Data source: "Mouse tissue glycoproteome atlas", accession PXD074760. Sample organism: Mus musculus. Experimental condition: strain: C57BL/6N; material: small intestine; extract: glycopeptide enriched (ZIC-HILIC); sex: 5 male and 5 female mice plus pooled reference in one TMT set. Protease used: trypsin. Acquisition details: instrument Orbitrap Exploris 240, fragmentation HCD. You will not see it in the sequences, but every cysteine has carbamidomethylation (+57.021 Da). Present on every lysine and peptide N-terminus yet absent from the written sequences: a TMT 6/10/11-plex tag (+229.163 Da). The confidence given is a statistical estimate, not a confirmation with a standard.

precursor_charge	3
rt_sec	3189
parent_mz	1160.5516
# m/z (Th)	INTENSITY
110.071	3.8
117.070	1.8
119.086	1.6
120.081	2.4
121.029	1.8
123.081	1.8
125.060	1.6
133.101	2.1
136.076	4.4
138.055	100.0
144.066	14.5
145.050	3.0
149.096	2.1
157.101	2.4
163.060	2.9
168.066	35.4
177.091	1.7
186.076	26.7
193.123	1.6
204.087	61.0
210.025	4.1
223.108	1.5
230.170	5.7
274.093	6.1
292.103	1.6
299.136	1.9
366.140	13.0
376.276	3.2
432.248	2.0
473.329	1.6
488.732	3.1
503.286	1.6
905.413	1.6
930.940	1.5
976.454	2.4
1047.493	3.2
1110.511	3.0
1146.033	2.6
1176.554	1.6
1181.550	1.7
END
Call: AMANCQAAQGQYVHTGSSGAAATQSLFTASYT
Assignment confidence: 90%
Chemical formula: C144[13C]4H228N41[15N]O51S2
Monoisotopic mass: 3478.6085 Da
Share of listed intensity explained: 11%
Cleavages seen: 9 of 31
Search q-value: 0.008
From protein: Fructose-bisphosphate aldolase B (Aldob, Q91Y97)
Residues: 332-363
Species: Mus musculus
Peptide ends: one end was not made by the enzyme
Order not fixed by the main ion series: A1-M2, N4-Q6, Q9-T15, G16-A20, T23-T32
Annotation: 230.17 = cleaved tag | 136.08 = imm Y | 110.07 = imm H | 1047.49 = b8+ | 1110.51 = b20++ | 1146.03 = b21++ | 120.08 = imm F | 976.45 = b7+ | 432.25 = b2+ | 1181.55 = b22++ | 905.41 = b6+ | 503.29 = b3+ | 930.94 = b15++